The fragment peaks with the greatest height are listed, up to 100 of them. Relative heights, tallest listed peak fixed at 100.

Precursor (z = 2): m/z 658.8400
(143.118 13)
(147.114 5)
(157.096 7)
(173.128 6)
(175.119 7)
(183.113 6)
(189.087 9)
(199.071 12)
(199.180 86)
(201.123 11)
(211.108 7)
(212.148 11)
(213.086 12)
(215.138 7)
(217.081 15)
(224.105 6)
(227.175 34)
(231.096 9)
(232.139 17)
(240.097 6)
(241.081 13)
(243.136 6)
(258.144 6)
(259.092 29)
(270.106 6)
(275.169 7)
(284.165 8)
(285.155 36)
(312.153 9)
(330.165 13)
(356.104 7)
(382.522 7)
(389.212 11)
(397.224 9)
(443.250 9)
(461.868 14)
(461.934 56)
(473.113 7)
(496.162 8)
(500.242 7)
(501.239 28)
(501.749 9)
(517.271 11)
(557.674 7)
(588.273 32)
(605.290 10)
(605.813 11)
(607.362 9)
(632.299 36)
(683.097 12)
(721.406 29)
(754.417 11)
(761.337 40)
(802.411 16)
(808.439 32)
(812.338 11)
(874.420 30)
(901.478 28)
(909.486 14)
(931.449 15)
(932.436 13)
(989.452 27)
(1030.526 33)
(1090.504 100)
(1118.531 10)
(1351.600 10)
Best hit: LITDLQ[Deamidated]DQNQK, 99%
Chemical formula: C55H93N15O22
Theoretical neutral mass: 1315.6620 Da
Explained intensity: 38%
Precursor neutral mass: 1315.665 Da
Stretches of unproven order: none
Fragment annotation:
y9	1090.504
a2	199.180
y6	761.337
y5	632.299
b2	227.175
y7	874.420
y8	989.452
internal-ITD	330.165
y3	389.212
y4	517.271
internal-ITD-H2O	312.153
b4	443.250
y2	275.169
y4-NH3	500.242
y2-NH3	258.144
y1	147.114

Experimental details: Derived from Homo sapiens. Sample details: strain: U2OS; material: whole cell lysate; method: SILAC (light vs heavy arginine), Q Exactive Top10 DDA. The proteins were cleaved with trypsin. Peptides were fragmented with HCD.